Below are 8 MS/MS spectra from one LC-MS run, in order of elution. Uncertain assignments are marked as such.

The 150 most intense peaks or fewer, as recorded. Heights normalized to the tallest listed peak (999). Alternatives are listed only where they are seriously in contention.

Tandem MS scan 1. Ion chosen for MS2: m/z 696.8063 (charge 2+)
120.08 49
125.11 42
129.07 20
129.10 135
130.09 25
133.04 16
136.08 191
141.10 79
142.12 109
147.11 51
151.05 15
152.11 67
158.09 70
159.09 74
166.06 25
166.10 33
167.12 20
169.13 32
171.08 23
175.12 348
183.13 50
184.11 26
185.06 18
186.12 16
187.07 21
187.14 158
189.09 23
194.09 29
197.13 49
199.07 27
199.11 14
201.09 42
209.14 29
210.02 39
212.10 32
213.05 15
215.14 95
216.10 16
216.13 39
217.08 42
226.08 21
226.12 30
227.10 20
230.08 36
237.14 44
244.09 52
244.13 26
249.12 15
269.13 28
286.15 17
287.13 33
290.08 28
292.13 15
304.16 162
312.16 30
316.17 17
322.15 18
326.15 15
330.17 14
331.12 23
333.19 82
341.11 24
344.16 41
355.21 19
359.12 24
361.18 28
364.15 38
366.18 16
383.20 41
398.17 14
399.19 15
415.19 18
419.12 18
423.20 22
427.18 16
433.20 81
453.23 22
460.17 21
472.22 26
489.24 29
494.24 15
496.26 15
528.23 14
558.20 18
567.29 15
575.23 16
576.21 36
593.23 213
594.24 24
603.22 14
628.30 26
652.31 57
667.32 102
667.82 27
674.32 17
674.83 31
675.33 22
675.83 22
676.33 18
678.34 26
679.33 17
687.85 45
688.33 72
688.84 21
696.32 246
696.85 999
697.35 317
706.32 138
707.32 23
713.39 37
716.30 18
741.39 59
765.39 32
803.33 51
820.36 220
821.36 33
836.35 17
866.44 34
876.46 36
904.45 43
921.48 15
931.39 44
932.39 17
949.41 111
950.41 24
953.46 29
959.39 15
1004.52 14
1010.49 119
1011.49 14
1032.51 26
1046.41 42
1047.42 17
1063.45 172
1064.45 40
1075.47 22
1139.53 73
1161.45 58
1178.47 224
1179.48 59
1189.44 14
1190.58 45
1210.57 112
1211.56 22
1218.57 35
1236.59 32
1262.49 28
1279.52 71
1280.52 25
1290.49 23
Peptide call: LTDNENLC[+57.0215]EER
P(correct): 99%
Molecular formula: C54H89N17O24S; Precursor error: -0.5 ppm; Share of listed intensity explained: 38%; Neutral mass: 1391.598 Da
Assigned peaks: 133.04: imm. C(cam) | 158.09: y1-17 | 175.12: y1 | 187.14: a2 | 189.09: int(TD-28) | 197.13: b2-18 | 199.07: int(TD-18) | 215.14: b2 | 216.10: int(NE-28) | 217.08: int(TD) | 226.08: int(NE-18) | 230.08: int(DN) | 244.09: int(NE) | 286.15: y2-18 | 287.13: y2-17 | 290.08: int(C[+57.0215]E) | 304.16: y2 | 312.16: b3-18 | 330.17: b3 | 331.12: int(TDN) | 341.11: int(DNE-18) | 359.12: int(DNE) | 415.19: y3-18 | 419.12: int(C[+57.0215]EE) | 427.18: b4-17 | 433.20: y3 | 460.17: int(TDNE) | 576.21: y4-17 | 593.23: y4 | 594.24: y4 isotope | 706.32: y5 | 707.32: y5 isotope | 803.33: y6-17 | 820.36: y6 | 821.36: y6 isotope | 931.39: y7-18 | 932.39: y7-18 isotope | 949.41: y7 | 950.41: y7 isotope | 1046.41: y8-17 | 1047.42: y8-17 isotope | 1063.45: y8 | 1064.45: y8 isotope | 1161.45: y9-17 | 1178.47: y9 | 1179.48: y9 isotope | 1262.49: y10-17 | 1279.52: y10 | 1280.52: y10 isotope

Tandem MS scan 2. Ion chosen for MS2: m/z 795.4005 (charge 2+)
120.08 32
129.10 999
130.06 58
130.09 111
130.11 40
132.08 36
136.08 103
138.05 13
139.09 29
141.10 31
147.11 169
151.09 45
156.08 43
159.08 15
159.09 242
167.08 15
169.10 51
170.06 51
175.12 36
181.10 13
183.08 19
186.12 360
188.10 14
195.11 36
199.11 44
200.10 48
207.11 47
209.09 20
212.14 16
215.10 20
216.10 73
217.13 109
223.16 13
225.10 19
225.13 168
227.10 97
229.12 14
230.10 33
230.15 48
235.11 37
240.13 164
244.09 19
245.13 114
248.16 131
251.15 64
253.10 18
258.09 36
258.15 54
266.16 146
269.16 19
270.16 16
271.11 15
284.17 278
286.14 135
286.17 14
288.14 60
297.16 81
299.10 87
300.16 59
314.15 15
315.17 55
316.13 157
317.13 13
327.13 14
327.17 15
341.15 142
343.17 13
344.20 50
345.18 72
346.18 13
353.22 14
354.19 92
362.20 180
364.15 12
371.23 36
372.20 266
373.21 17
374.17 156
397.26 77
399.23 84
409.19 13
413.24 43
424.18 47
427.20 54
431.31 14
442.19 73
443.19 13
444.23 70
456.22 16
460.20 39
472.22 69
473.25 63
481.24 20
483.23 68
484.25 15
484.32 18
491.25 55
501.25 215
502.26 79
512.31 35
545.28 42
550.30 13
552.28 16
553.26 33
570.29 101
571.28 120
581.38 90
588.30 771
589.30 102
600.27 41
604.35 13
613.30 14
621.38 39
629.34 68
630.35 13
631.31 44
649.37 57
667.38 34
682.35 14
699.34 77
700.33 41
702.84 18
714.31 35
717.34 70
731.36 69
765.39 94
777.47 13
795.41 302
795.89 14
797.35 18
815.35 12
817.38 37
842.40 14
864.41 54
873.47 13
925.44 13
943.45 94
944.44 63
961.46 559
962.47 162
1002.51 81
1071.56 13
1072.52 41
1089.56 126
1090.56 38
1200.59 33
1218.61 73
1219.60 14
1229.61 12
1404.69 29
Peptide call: GKWEKPFEPENTK
P(correct): 99%
Molecular formula: C73H108N18O22; Precursor error: -1.3 ppm; Share of listed intensity explained: 69%; Neutral mass: 1588.786 Da
Assigned peaks: 120.08: imm. F | 129.10: y1-18 | 130.09: y1-17 | 130.11: y1-18 isotope | 147.11: y1 | 159.09: imm. W | 169.10: b2-17 | 186.12: b2 | 188.10: int(NT-28) | 199.11: int(EP-28) | 209.09: int(EP-18) | 216.10: int(NT) | 217.13: int(PF-28) | 227.10: int(EP) | 230.15: y2-18 | 240.13: int(EK-18) | 244.09: int(EN) | 245.13: int(PF) | 248.16: y2 | 258.15: int(EK) | 288.14: int(WE-28) | 316.13: int(WE) | 317.13: int(WE) isotope | 341.15: int(PEN) | 344.20: a3 | 345.18: y3-17 | 346.18: y3-17 isotope | 354.19: b3-18 | 362.20: y3 | 372.20: b3 | 373.21: b3 isotope | 374.17: int(PFE) | 442.19: int(PENT) | 444.23: int(KWE) | 473.25: a4 | 481.24: y8(2+) | 483.23: b4-18 | 491.25: y4 | 501.25: b4 | 545.28: y9(2+) | 570.29: y5-18 | 571.28: y5-17 | 588.30: y5 | 589.30: y5 isotope | 600.27: int(PFEPE) | 629.34: b5 | 630.35: b5 isotope | 699.34: y6-18 | 702.84: y11(2+) | 714.31: int(PFEPEN) | 717.34: y6 | 795.41: precursor(2+) | 864.41: y7 | 873.47: b7 | 943.45: y8-18 | 961.46: y8 | 962.47: y8 isotope | 1002.51: b8 | 1072.52: y9-17 | 1089.56: y9 | 1090.56: y9 isotope | 1200.59: y10-18 | 1218.61: y10 | 1404.69: y11

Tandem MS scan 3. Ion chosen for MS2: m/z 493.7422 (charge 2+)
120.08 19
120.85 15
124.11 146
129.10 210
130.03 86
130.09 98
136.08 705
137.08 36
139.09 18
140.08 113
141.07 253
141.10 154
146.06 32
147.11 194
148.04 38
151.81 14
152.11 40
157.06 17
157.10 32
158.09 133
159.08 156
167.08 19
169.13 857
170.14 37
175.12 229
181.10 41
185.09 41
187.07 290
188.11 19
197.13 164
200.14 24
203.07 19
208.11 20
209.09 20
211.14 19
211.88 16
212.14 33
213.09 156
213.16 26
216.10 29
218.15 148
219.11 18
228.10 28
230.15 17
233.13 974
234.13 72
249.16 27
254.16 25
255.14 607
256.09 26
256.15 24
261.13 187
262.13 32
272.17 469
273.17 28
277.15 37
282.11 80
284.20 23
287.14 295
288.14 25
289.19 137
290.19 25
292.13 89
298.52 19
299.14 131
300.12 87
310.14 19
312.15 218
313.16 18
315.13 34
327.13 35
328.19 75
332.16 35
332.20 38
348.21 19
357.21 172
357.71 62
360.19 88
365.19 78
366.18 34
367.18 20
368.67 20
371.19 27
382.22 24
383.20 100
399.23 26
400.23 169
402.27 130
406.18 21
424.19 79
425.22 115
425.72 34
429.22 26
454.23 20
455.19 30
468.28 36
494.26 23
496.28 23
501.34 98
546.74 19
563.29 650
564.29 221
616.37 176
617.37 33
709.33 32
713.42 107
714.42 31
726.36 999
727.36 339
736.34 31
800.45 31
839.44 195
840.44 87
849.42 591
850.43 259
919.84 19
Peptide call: M[+15.9949]LYYQPR
P(correct): 99%
Molecular formula: C45H67N11O12S; Precursor error: +0.7 ppm; Share of listed intensity explained: 50%; Neutral mass: 985.470 Da
Assigned peaks: 136.08: imm. Y | 137.08: imm. Y isotope | 158.09: y1-17 | 175.12: y1 | 197.13: b2-64 | 233.13: a2 | 234.13: a2 isotope | 249.16: int(LY-28) | 254.16: y2-18 | 255.14: y2-17 | 256.15: y2-17 isotope | 261.13: b2 | 262.13: b2 isotope | 272.17: y2 | 273.17: y2 isotope | 277.15: int(LY) | 292.13: int(YQ) | 299.14: int(YY-28) | 327.13: int(YY) | 360.19: b3-64 | 382.22: y3-18 | 383.20: y3-17 | 400.23: y3 | 406.18: b3-18 | 424.19: b3 | 455.19: int(YYQ) | 563.29: y4 | 564.29: y4 isotope | 709.33: y5-17 | 726.36: y5 | 727.36: y5 isotope | 839.44: y6 | 840.44: y6 isotope
Likely interfering peptide: ADSPDVLAAK [z=2] - 147.11: y1 | 187.07: b2 | 218.15: y2 | 289.19: y3 | 402.27: y4 | 501.34: y5 | 616.37: y6 | 713.42: y7 | 800.45: y8

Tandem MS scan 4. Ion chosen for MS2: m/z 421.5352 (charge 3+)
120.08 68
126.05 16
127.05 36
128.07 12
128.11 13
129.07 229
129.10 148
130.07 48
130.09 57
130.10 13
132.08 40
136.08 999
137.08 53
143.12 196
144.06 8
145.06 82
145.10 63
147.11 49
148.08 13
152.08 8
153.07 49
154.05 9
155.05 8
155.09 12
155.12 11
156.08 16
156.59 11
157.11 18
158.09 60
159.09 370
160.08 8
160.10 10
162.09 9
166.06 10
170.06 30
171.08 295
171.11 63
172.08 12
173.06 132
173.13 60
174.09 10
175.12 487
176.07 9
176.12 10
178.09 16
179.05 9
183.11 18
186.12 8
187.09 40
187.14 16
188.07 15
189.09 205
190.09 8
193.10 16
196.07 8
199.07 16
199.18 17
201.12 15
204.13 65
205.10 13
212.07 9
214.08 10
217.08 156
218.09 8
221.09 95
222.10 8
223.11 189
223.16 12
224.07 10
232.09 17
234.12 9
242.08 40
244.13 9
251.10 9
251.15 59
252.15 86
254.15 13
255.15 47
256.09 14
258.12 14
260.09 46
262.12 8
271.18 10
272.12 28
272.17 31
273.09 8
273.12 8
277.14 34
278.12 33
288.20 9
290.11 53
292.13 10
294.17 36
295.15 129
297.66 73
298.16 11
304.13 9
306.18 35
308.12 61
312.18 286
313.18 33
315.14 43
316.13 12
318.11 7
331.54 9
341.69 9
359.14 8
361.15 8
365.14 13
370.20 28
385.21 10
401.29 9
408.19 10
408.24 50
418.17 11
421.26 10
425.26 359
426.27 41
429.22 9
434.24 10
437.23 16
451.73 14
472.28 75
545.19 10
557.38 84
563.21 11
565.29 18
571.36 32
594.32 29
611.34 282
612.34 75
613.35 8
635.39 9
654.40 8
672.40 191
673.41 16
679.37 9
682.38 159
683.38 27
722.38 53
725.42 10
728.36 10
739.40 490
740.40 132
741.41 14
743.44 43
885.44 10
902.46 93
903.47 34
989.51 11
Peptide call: TDGSYGAWLHR
P(correct): 99%
Molecular formula: C56H79N17O17; Precursor error: -0.2 ppm; Share of listed intensity explained: 70%; Neutral mass: 1261.584 Da
Assigned peaks: 127.05: int(GS-18) | 129.07: int(GA) | 136.08: imm. Y | 137.08: imm. Y isotope | 145.06: int(GS) | 156.59: y2(2+) | 157.11: y1-18 | 158.09: y1-17 | 159.09: imm. W | 160.10: imm. W isotope | 173.06: int(DG) | 175.12: y1 | 176.12: y1 isotope | 189.09: a2 | 190.09: a2 isotope | 193.10: int(YG-28) | 199.07: b2-18 | 217.08: b2 | 218.09: b2 isotope | 221.09: int(YG) | 222.10: int(YG) isotope | 223.11: int(SY-28) | 223.16: int(LH-28) | 242.08: int(DGS-18) | 251.10: int(SY) | 251.15: int(LH) | 256.09: b3-18 | 258.12: int(AW) | 260.09: int(DGS) | 290.11: int(GSY-18) | 292.13: int(YGA) | 294.17: y2-18 | 295.15: y2-17 | 297.66: y4-17(2+) | 298.16: y4-17(2+) isotope | 306.18: y4(2+) | 308.12: int(GSY) | 312.18: y2 | 313.18: y2 isotope | 315.14: int(GAW) | 341.69: y5(2+) | 365.14: int(GSYG) | 370.20: y6(2+) | 408.24: y3-17 | 425.26: y3 | 426.27: y3 isotope | 437.23: int(WLH) | 451.73: y7(2+) | 563.21: b6-18 | 594.32: y4-17 | 611.34: y4 | 612.34: y4 isotope | 613.35: y4 2nd isotope | 682.38: y5 | 683.38: y5 isotope | 722.38: y6-17 | 739.40: y6 | 740.40: y6 isotope | 741.41: y6 2nd isotope | 885.44: y7-17 | 902.46: y7 | 903.47: y7 isotope

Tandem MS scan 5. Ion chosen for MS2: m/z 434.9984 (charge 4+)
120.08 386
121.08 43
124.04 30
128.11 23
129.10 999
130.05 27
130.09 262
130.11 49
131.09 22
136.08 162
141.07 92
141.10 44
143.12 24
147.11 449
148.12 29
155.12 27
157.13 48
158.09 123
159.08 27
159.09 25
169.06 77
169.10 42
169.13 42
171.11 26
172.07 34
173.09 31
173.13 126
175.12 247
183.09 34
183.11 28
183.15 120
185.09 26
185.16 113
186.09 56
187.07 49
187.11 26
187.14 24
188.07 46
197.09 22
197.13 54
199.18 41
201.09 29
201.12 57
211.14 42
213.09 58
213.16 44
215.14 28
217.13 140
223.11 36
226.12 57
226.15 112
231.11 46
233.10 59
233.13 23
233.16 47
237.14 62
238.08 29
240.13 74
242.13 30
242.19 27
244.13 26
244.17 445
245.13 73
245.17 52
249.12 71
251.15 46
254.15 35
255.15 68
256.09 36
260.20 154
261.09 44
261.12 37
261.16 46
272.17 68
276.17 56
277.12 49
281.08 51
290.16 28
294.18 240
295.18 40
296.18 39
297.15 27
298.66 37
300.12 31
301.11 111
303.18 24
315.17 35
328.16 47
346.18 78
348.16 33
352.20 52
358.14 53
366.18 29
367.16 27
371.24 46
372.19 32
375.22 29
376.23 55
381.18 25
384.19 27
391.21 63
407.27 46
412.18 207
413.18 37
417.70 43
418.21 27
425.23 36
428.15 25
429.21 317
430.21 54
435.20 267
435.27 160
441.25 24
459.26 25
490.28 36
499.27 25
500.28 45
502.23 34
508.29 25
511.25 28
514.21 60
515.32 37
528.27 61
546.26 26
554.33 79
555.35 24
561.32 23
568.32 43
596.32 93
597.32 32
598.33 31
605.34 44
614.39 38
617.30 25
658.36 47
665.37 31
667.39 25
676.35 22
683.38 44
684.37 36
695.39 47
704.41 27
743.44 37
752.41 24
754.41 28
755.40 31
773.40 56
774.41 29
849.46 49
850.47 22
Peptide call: KEGNVPFTLHVATVPK
P(correct): 99%
Molecular formula: C80H129N21O22; Precursor error: +1.4 ppm; Share of listed intensity explained: 43%; Neutral mass: 1735.964 Da
Assigned peaks: 120.08: imm. F | 121.08: imm. F isotope | 129.10: y1-18 | 130.09: y1-17 | 130.11: y1-18 isotope | 131.09: y1-17 isotope | 147.11: y1 | 148.12: y1 isotope | 226.15: y2-18 | 240.13: b2-18 | 244.17: y2 | 245.17: y2 isotope | 251.15: y7(3+) | 297.15: b3-18 | 301.11: int(EGN) | 315.17: b3 | 328.16: int(PFT-18) | 346.18: int(PFT) | 352.20: int(TLH) | 376.23: y7(2+) | 412.18: b4-17 | 413.18: b4-17 isotope | 429.21: b4 | 430.21: b4 isotope | 459.26: int(PFTL) | 499.27: int(FTLH) | 500.28: a5 | 511.25: b5-17 | 515.32: y5 | 528.27: b5 | 596.32: int(PFTLH) | 597.32: int(PFTLH) isotope | 614.39: y6 | 695.39: int(PFTLHV)

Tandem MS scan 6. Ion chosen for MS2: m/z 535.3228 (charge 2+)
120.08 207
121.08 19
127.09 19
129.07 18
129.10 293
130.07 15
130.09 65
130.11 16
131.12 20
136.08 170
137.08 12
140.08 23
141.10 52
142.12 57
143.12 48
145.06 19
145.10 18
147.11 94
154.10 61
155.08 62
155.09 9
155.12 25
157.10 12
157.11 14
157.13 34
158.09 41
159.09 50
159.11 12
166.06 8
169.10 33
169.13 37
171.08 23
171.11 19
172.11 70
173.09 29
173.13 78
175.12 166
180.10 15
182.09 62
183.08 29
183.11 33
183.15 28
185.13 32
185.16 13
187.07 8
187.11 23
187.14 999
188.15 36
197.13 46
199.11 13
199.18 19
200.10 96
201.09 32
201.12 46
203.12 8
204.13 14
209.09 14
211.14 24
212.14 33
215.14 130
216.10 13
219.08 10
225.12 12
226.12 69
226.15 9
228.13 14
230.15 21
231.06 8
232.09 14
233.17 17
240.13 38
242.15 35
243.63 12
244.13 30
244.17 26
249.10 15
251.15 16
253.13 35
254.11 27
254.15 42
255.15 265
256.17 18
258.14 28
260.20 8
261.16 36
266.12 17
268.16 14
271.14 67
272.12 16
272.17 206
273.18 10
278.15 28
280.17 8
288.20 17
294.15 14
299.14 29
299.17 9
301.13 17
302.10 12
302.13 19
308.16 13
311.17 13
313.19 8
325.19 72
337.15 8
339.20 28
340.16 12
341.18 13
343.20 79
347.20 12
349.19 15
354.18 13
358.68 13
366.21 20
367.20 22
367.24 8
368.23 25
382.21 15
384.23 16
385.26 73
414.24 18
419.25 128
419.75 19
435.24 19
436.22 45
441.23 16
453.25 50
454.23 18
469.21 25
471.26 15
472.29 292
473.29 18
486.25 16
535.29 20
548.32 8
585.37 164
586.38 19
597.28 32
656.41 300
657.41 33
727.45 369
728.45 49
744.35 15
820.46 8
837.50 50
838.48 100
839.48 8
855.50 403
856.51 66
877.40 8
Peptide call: TIQAALSIPR
P(correct): 99%
Molecular formula: C47H84N14O14; Precursor error: +1.8 ppm; Share of listed intensity explained: 61%; Neutral mass: 1068.631 Da
Assigned peaks: 157.11: y1-18 | 157.13: int(AL-28) | 158.09: y1-17 | 172.11: int(QA-28) | 173.13: int(LS-28) | 175.12: y1 | 183.11: int(LS-18) | 183.15: int(IP-28) | 185.13: int(AL) | 187.14: a2 | 188.15: a2 isotope | 197.13: b2-18 | 200.10: int(QA) | 201.12: int(LS) | 211.14: int(IP) | 215.14: b2 | 242.15: int(IQ) | 255.15: y2-17 | 256.17: int(AAL) | 271.14: int(QAA) | 272.17: y2 | 273.18: y2 isotope | 313.19: int(IQA) | 325.19: b3-18 | 343.20: b3 | 368.23: y3-17 | 384.23: int(IQAA) | 385.26: y3 | 414.24: b4 | 419.25: y8-18(2+) | 419.75: y8-18(2+) isotope | 472.29: y4 | 473.29: y4 isotope | 585.37: y5 | 586.38: y5 isotope | 656.41: y6 | 657.41: y6 isotope | 727.45: y7 | 728.45: y7 isotope | 837.50: y8-18 | 838.48: y8-17 | 839.48: y8-17 isotope | 855.50: y8 | 856.51: y8 isotope

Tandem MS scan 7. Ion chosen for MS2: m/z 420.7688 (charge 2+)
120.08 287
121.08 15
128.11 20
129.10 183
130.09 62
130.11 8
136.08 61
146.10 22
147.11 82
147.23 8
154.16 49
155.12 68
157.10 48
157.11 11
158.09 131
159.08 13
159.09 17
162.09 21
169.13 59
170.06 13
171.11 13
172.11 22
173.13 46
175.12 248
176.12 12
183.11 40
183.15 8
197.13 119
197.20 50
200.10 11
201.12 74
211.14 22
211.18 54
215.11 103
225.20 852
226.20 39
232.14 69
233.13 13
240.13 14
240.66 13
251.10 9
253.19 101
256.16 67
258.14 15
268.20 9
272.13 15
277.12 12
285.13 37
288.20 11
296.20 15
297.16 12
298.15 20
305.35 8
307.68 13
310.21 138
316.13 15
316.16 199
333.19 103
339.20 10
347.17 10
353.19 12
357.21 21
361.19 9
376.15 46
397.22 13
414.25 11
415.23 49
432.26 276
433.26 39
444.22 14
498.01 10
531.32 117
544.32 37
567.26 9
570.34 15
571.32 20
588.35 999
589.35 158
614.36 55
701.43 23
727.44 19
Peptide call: IPVVERK
P(correct): 70%
Runners-up: PLVVSGLR - 5%
Neutral mass: 839.523 Da
Assigned peaks (best match): 129.10: y1-18 | 130.09: y1-17 | 130.11: y1-18 isotope | 147.11: y1 | 183.15: a2 | 211.14: b2 | 310.21: b3 | 339.20: b6-17(2+) | 414.25: y3-18 | 415.23: y3-17 | 432.26: y3 | 433.26: y3 isotope | 531.32: y4 | 727.44: y6

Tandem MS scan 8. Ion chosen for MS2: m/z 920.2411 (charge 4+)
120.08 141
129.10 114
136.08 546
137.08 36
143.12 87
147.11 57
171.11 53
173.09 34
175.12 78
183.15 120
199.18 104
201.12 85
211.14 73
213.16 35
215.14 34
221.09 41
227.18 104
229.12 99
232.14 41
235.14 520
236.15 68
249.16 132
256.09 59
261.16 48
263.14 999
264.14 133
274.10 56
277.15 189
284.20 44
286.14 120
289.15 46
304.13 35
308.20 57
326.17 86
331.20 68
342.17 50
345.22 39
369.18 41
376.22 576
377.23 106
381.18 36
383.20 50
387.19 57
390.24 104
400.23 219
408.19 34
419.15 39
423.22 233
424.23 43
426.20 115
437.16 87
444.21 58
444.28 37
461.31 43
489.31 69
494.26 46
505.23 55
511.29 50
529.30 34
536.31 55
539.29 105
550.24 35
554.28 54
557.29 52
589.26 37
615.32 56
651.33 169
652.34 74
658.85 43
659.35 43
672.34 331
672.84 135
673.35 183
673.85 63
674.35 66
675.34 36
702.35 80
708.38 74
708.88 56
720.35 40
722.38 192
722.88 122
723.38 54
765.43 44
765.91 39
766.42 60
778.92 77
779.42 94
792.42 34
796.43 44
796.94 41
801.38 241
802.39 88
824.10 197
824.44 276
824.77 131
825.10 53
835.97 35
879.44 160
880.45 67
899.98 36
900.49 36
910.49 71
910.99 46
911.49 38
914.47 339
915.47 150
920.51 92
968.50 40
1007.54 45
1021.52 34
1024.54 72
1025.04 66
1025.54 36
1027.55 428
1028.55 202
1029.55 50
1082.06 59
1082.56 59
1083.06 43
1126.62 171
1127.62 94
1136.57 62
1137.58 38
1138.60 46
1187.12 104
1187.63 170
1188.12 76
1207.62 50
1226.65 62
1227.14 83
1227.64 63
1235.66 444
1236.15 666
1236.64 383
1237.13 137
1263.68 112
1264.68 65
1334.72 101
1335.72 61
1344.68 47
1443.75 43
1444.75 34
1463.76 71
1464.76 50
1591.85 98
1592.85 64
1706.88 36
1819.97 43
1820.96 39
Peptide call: VYLLYGTDLGLPPIDLDLDKEAHVILEGSQPAGR
P(correct): 99%
Molecular formula: C167H265N41O52; Precursor error: +0.0 ppm; Share of listed intensity explained: 77%; Neutral mass: 3676.935 Da
Assigned peaks: 136.08: imm. Y | 137.08: imm. Y isotope | 143.12: int(LG-28) | 171.11: int(LG) | 175.12: y1 | 183.15: int(LP-28) | 199.18: int(LL-28) | 201.12: int(DL-28) | 211.14: int(LP) | 213.16: int(VI) | 221.09: int(YG) | 227.18: int(LL) | 229.12: int(DL) | 232.14: y2 | 235.14: a2 | 236.15: a2 isotope | 249.16: int(YL-28) | 256.09: int(GTD-18) | 263.14: b2 | 264.14: b2 isotope | 274.10: int(GTD) | 277.15: int(YL) | 284.20: int(LGL) | 286.14: int(DLG) | 326.17: int(PID) | 376.22: b3 | 377.23: b3 isotope | 383.20: y4-17 | 387.19: int(GTDL) | 390.24: int(YLL) | 400.23: y4 | 423.22: int(PPID) | 424.23: int(PPID) isotope | 437.16: int(YGTD) | 444.21: int(DKEA) | 461.31: a4 | 489.31: b4 | 536.31: int(PPIDL) | 554.28: int(PIDLD) | 615.32: y6 | 651.33: int(PPIDLD) | 652.34: int(PPIDLD) isotope | 672.34: y7 | 673.35: y7 isotope | 674.35: y7 2nd isotope | 796.43: y15(2+) | 796.94: y15(2+) isotope | 801.38: y8 | 802.39: y8 isotope | 824.10: y23(3+) | 824.44: y23(3+) isotope | 824.77: y23(3+) 2nd isotope | 825.10: y23(3+) 3rd isotope | 910.49: y17(2+) | 910.99: y17(2+) isotope | 911.49: y17(2+) 2nd isotope | 914.47: y9 | 915.47: y9 isotope | 1024.54: y19(2+) | 1025.04: y19(2+) isotope | 1025.54: y19(2+) 2nd isotope | 1027.55: y10 | 1028.55: y10 isotope | 1029.55: y10 2nd isotope | 1082.06: y20(2+) | 1082.56: y20(2+) isotope | 1083.06: y20(2+) 2nd isotope | 1126.62: y11 | 1127.62: y11 isotope | 1138.60: y21(2+) | 1187.12: y22(2+) | 1187.63: y22(2+) isotope | 1188.12: y22(2+) 2nd isotope | 1226.65: y23-18(2+) | 1227.14: y23-18(2+) isotope | 1227.64: y23-18(2+) 2nd isotope | 1235.66: y23(2+) | 1236.15: y23(2+) isotope | 1236.64: y23(2+) 2nd isotope | 1263.68: y12 | 1264.68: y12 isotope | 1334.72: y13 | 1335.72: y13 isotope | 1463.76: y14 | 1464.76: y14 isotope | 1591.85: y15 | 1592.85: y15 isotope | 1706.88: y16 | 1819.97: y17 | 1820.96: y17 isotope

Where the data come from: Protease: trypsin. Data acquired on Q Exactive.